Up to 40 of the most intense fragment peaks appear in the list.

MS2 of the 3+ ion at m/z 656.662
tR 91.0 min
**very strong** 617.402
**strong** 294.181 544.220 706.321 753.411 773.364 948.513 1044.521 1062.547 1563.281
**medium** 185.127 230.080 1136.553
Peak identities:
- 294.18: y2
- 617.40: y5
- 948.51: y8
- 1062.55: y9
- 230.08: b2
- 706.32: b6
- 1044.52: y9-H2O
Putative peptide: NDKANYSLNTDDPLIFK
Match probability: 0.90
Mods: none
Formula: C87H134N22O30
Share of listed intensity explained: 68%
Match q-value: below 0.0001

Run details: The origin of the sample is Mus musculus. Enzyme used for proteolysis: trypsin. Measured on Orbitrap Exploris 480 (HCD).